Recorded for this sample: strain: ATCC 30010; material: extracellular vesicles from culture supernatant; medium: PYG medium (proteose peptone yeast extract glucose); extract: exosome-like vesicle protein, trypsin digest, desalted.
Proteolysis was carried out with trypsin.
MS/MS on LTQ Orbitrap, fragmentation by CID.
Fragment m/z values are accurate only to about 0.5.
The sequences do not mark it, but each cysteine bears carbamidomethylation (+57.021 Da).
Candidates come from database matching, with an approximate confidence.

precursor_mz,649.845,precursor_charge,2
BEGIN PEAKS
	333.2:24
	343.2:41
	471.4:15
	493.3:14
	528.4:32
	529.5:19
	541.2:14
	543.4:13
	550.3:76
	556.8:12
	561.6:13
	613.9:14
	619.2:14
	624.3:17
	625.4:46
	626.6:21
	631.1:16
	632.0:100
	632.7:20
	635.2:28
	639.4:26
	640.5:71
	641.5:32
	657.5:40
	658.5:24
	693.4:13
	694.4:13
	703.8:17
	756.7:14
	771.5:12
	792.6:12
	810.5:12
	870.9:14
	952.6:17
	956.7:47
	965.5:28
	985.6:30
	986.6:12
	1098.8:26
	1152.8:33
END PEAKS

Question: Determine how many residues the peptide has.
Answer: A total of 12 residues.

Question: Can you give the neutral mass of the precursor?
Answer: Using (m/z − 1.00728) × 2, the mass is 1297.675 Da.

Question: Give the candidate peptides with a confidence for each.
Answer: TVIDNVEGKPVQ
Confidence: strong

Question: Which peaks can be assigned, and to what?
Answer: 343.2 y3; 471.4 y4; 528.4 y5; 657.5 y6; 756.7 y7; 985.6 y9; 493.3 y9^2; 1098.8 y10; 550.3 y10^2; 543.4 b5; 771.5 b7; 956.7 b9; 1152.8 b11; 639.4 y6-18; 810.5 b8-18; 986.6 y9 iso1

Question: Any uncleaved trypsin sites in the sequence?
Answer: No site was missed.

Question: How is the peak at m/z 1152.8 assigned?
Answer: m/z 1152.8 is identified as b11, representing the first 11 residues (TVIDNVEGKPV), charge 1+.